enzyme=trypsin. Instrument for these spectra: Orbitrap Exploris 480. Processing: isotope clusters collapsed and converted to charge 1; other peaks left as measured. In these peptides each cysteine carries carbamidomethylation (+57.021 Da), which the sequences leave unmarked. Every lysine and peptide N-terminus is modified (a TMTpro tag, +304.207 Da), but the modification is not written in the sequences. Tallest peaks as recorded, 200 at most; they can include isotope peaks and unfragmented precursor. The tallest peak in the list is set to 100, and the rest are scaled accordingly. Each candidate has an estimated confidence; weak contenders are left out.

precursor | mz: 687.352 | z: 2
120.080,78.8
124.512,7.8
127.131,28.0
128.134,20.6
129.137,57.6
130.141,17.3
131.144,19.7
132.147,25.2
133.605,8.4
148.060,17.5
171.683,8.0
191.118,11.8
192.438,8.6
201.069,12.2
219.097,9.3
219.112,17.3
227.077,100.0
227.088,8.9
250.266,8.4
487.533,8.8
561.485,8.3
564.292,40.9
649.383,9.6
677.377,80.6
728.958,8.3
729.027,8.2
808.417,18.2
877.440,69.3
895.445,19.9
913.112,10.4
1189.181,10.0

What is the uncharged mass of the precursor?
Evaluating 2 × (m/z − 1.00728) gives 1372.689 Da.

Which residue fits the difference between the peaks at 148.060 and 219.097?
Observed difference: 71.037. Matching residue: alanine (A). Residue mass: 71.037.

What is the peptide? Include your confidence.
#1 GDSIMSLFAE	high, 99%

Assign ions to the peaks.
b4 (677.377), F immonium (120.080), b6-H2O (877.440), reporter (129.137), b3 (564.292), reporter (127.131), reporter (132.147), reporter (128.134), b6 (895.445), reporter (131.144), b5 (808.417), y1 (148.060), int. FA (219.112), reporter (130.141), int. FA-CO (191.118), a4 (649.383), y2 (219.097)

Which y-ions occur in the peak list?
y1 and y2.

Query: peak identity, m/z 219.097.
What appears at m/z 219.097 is y2, namely the last 2 residues (AE), charge 1+.